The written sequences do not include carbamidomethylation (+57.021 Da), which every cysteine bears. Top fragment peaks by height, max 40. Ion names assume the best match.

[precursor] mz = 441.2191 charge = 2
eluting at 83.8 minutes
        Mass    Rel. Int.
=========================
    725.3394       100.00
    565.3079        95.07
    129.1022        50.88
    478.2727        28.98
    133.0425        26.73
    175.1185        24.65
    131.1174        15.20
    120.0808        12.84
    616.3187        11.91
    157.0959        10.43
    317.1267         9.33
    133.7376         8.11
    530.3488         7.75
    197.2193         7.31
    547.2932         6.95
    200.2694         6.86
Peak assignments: 175.1185 -> y1 +R; 565.3079 -> y5; 725.3394 -> y6 +C; 157.0959 -> b2 +VG; 317.1267 -> b3 +C; 547.2932 -> y5-H2O; 129.1022 -> a2; 120.0808 -> immonium F; 133.0425 -> immonium C(cam)
Top candidate: VGCFGVSR - 60%; alternatively something else - 40%
Precursor neutral mass: 880.424 Da

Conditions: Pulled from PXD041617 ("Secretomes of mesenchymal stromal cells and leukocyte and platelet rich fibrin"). Species of origin: Homo sapiens. Recorded for this sample: material: L-PRF conditioned medium; extract: conditioned medium, 3 kDa ultrafiltration. The proteins underwent trypsin digestion. The peptide ions were fragmented by HCD; the mass spectrometer was LTQ Orbitrap Elite.